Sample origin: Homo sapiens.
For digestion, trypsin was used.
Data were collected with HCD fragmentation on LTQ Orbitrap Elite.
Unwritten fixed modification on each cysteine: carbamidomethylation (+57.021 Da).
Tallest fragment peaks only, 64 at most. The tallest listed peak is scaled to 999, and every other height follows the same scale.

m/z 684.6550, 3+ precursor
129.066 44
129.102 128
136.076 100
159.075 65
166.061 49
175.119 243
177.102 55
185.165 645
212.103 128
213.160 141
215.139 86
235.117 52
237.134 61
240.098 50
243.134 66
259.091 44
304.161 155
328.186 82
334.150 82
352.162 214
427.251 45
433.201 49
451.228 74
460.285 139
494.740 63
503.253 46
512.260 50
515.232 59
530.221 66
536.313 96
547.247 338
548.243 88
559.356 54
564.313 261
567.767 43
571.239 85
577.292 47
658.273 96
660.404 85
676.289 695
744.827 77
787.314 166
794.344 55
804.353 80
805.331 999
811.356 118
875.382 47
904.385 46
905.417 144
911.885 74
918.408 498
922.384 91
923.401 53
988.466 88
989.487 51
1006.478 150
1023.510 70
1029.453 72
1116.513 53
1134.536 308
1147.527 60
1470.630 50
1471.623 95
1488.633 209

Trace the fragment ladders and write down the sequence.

The precursor sits at m/z 684.6550 with charge 3+, so the neutral mass is 2050.943 Da.

y ions read from the C-terminal end; the starting point is water plus a proton (19.018):
y1 175.119: +156.101 = R
y2 304.161: +129.042 = E
y3 433.201: +129.040 = E
y4 547.247: +114.046 = N
y5 676.289: +129.042 = E
y6 805.331: +129.042 = E
y7 918.408: +113.077 = L/I
y9 1147.527: +229.119 = a gap, perhaps Q + T
y? 1488.633: +341.106 = an open gap
Going from the last y ion to the whole peptide (MH+): 563.32 = an open gap

Beginning at a proton (1.007), read the b ions from the N-terminus:
b2 213.160: +212.153 = a gap, perhaps L/I + V
b3 328.186: +115.026 = D
b4 427.251: +99.065 = V
b5 564.313: +137.062 = H
b? 1006.478: +442.165 = an open gap
b? 1134.536: +128.058 = Q

Given the precursor mass, the b ion at 1006.478 and the y ion at 1147.527 break bonds that are 101.05 apart: T

From these steps alone: [212.153]DVH[341.106]TQLEENEER. Mass does not tell L from I, so L stands for either.

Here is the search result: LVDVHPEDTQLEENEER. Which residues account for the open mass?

The gap of 212.153 is LV, calculated 212.152.
The gap of 341.106 is PED, calculated 341.122.
The whole peptide comes to 2050.944 Da, against 2050.943 measured.

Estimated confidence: 99%
Explained peaks: 805.331 y6, 676.289 y5, 185.165 a2, 918.408 y7, 547.247 y4, 1134.536 b10, 564.313 b5, 175.119 y1, 352.162 int(DVH), 1488.633 y12, 787.314 y6-H2O, 304.161 y2, 1006.478 b9, 213.160 b2, 658.273 y5-H2O, 1471.623 y12-NH3, 988.466 b9-H2O, 215.139 int(LE-CO), 571.239 int(PEDTQ), 328.186 b3, 804.353 y13-H2O²⁺, 744.827 y12²⁺, 451.228 int(VDVH), 911.885 y15-NH3²⁺, 1029.453 y8-NH3, 530.221 y4-NH3, 243.134 int(LE), 494.740 b9-H2O²⁺, 237.134 int(VH), 1147.527 y9, 515.232 y8-NH3²⁺, 1116.513 b10-H2O, 235.117 int(HP), 1470.630 y12-H2O, 433.201 y3, 427.251 b4, 259.091 int(EE), 567.767 b10²⁺